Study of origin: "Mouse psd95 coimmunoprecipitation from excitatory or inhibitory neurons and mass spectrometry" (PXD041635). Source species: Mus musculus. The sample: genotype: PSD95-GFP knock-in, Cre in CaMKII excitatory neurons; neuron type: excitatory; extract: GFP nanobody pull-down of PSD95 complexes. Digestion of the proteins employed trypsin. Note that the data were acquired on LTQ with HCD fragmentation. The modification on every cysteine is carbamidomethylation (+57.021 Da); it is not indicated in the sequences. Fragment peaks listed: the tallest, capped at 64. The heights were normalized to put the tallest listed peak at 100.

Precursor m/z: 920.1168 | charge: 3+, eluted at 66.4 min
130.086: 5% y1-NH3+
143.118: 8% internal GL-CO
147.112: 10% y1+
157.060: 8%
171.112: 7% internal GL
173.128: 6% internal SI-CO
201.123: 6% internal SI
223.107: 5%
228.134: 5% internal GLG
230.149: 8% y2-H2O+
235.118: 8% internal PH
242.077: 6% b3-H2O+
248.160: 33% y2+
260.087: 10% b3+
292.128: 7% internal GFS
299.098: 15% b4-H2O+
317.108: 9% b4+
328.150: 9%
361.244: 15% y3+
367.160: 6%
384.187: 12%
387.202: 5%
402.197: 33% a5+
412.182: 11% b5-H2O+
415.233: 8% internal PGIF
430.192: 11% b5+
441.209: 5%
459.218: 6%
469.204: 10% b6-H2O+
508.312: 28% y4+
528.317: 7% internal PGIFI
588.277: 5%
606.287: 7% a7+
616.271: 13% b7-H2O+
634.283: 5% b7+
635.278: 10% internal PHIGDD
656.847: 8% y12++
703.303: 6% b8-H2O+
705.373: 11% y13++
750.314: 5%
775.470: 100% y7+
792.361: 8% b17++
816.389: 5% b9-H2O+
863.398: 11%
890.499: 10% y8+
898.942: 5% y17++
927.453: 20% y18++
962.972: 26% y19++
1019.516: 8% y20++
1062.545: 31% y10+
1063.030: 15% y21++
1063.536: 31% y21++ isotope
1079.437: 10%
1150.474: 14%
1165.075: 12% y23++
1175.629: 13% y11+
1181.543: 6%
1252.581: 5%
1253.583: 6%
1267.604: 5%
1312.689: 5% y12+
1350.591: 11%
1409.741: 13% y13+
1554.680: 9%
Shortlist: {"GN[+0.9840]SGLGFSIAGGTDNPHIGDDPGIFITK": 0.95}
PTMs: deamidation on N2 | Formula: C121H184N32O42 | Theoretical neutral mass: 2757.3246 Da | Mass error: +1.4 ppm | From protein: Disks large homolog 2 (Dlg2, Q91XM9) | Protein positions: 104-131